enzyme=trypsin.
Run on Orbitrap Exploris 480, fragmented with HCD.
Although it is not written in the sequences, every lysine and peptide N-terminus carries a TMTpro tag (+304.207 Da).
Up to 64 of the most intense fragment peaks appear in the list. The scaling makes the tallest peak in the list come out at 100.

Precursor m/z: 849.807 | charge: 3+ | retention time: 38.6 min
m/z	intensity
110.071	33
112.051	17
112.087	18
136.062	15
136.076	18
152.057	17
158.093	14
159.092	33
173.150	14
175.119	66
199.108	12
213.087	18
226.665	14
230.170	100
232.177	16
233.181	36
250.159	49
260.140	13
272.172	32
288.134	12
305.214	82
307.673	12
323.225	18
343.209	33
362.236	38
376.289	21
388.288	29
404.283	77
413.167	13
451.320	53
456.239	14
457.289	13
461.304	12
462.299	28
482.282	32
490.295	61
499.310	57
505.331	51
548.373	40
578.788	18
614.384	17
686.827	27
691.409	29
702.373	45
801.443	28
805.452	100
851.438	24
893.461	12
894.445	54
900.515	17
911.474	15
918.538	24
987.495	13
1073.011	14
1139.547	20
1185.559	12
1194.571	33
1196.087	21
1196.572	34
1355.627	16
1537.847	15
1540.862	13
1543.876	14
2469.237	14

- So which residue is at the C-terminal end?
  Lysine, K.

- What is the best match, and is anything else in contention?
  GQPDVVVKEDEEYK (0.99)

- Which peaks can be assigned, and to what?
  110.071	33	n/a
112.051	17	n/a
112.087	18	n/a
136.062	15	n/a
136.076	18	imm(Y)
152.057	17	n/a
158.093	14	n/a
159.092	33	n/a
173.150	14	n/a
175.119	66	n/a
199.108	12	n/a
213.087	18	n/a
226.665	14	n/a
230.170	100	n/a
232.177	16	n/a
233.181	36	n/a
250.159	49	n/a
260.140	13	n/a
272.172	32	n/a
288.134	12	n/a
305.214	82	tag ion
307.673	12	n/a
323.225	18	n/a
343.209	33	n/a
362.236	38	b1
376.289	21	n/a
388.288	29	n/a
404.283	77	n/a
413.167	13	n/a
451.320	53	y1
456.239	14	n/a
457.289	13	n/a
461.304	12	n/a
462.299	28	a2
482.282	32	n/a
490.295	61	b2
499.310	57	n/a
505.331	51	n/a
548.373	40	n/a
578.788	18	n/a
614.384	17	y2
686.827	27	n/a
691.409	29	n/a
702.373	45	b4
801.443	28	b5
805.452	100	n/a
851.438	24	n/a
893.461	12	n/a
894.445	54	n/a
900.515	17	b6
911.474	15	n/a
918.538	24	n/a
987.495	13	y5
1073.011	14	n/a
1139.547	20	n/a
1185.559	12	n/a
1194.571	33	n/a
1196.087	21	n/a
1196.572	34	n/a
1355.627	16	n/a
1537.847	15	n/a
1540.862	13	n/a
1543.876	14	n/a
2469.237	14	n/a